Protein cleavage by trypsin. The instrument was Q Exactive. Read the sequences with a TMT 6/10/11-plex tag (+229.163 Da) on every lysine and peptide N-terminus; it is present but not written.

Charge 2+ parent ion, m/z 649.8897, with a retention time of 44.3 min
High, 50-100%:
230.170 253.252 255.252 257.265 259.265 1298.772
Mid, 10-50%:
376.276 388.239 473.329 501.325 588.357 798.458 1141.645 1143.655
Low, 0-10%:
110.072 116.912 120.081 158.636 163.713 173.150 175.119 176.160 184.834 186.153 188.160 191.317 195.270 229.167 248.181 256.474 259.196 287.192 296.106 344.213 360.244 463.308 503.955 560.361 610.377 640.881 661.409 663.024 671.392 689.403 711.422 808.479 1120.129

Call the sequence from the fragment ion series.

The precursor, m/z 649.8897 with charge state 2+, has neutral mass 1297.765 Da.

y ions: C-terminus first, starting mass water plus a proton (19.018):
y1 376.276: +357.258 = K(+229.16)
y2 463.308: +87.032 = S
y3 610.377: +147.069 = F
y4 711.422: +101.045 = T
y5 798.458: +87.036 = S
Mass difference, last y ion to MH+: 500.31 = an unread stretch

b series, read from the N-terminus, starting from a proton (1.007):
b1 287.192: +286.185 = G with the terminal +229.16
b2 388.239: +101.047 = T
b3 501.325: +113.086 = L/I
b4 588.357: +87.032 = S
b5 689.403: +101.046 = T
Taking water and the last b ion from MH+ leaves 591.36 = an unread stretch

matched_peptide = GTLSTFSK; calculated_mass = 1297.765 Da. The mass differences alone cannot distinguish L from I.

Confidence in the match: very high, 99%
Peak annotations: 120.081 [F immonium]; 230.170 [cleaved tag]; 259.196 [a1]; 287.192 [b1]; 360.244 [a2]; 376.276 [y1]; 388.239 [b2]; 463.308 [y2]; 473.329 [a3]; 501.325 [b3]; 560.361 [a4]; 588.357 [b4]; 610.377 [y3]; 640.881 [p-H2O²⁺]; 661.409 [a5]; 671.392 [b5-H2O]; 689.403 [b5]; 711.422 [y4]; 798.458 [y5]; 1298.772 [p]